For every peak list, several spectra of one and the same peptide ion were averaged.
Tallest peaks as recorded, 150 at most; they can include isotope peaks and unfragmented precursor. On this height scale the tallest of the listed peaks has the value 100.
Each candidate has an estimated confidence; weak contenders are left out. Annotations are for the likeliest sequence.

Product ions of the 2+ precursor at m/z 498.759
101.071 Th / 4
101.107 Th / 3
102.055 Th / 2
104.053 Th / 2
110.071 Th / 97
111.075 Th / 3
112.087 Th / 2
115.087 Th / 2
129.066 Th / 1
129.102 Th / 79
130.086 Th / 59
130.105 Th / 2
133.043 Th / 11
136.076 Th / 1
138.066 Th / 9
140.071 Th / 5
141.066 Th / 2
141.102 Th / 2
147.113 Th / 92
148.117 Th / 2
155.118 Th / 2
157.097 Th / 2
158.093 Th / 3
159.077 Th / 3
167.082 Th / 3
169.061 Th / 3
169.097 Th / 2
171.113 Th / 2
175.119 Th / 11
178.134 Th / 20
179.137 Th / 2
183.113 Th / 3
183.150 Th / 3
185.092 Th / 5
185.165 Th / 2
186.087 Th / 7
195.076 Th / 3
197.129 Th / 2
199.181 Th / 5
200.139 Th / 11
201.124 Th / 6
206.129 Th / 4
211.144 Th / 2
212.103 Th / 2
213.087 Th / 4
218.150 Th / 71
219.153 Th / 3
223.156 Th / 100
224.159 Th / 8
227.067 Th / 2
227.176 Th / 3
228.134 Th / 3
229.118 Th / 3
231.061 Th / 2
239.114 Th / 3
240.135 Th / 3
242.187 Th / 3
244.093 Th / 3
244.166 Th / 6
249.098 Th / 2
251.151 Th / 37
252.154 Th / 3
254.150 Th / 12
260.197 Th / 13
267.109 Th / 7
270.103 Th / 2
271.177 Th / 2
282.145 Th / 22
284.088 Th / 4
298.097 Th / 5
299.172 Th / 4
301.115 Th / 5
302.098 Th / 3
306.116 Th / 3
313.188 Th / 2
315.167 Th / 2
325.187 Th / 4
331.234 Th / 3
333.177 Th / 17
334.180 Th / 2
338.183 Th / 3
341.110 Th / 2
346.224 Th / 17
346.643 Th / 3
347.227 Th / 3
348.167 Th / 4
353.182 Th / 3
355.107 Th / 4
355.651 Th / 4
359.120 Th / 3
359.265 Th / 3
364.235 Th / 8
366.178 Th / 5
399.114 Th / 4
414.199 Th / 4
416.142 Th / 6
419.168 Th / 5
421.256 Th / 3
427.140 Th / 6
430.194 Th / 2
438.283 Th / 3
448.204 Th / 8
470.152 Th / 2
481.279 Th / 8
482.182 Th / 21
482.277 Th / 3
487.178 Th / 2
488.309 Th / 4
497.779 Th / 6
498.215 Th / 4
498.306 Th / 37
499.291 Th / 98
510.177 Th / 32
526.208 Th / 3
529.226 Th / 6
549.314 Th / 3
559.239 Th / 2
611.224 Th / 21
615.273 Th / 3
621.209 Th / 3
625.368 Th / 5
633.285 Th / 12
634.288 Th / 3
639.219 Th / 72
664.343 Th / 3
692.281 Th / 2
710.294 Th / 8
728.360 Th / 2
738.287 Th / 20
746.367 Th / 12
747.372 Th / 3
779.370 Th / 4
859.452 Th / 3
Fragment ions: Imm-Q 101.071 | Imm-K 101.107 | Imm-H 110.071 | Imm-H isotope 111.075 | y1-H2O 129.102 | y1-NH3 130.086 | y1-H2O isotope 130.105 | y1 147.113 | y1 isotope 148.117 | int(GQ-CO) 158.093 | int(IG) 171.113 | int(GQ) 186.087 | int(II-CO) 199.181 | y2-H2O 200.139 | y2-NH3 201.124 | y2 218.150 | y2 isotope 219.153 | a2 223.156 | a2 isotope 224.159 | int(II) 227.176 | int(DN[Deamidated]) 231.061 | int(QD) 244.093 | b2 251.151 | b2 isotope 252.154 | int(IGQ) 299.172 | int(GQD) 301.115 | int(DN[Deamidated]A) 302.098 | y3-H2O 315.167 | y3 333.177 | y3 isotope 334.180 | b3-H2O 346.224 | b3-H2O isotope 347.227 | int(QDN[Deamidated]) 359.120 | b3 364.235 | int(IGQD) 414.199 | int(GQDN[Deamidated]) 416.142 | b4 421.256 | y4-H2O 430.194 | y4 448.204 | b5 549.314 | y5-NH3 559.239 | y6-H2O 615.273 | y6 633.285 | y6 isotope 634.288 | b6 664.343 | y7-H2O 728.360 | y7 746.367 | y7 isotope 747.372 | b7 779.370 | y8 859.452
Putative peptide: HIIGQDN[Deamidated]AK - 0.99
Chemical formula: C42H69N13O15
Theoretical neutral mass: 995.5036 Da
Protein: ATP-dependent protease ATPase subunit HslU (hslU, P0A6H5)
Position in protein: 16-24
Order taken from the database: none

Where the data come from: Species sampled: Escherichia coli. Acquired with HCD fragmentation.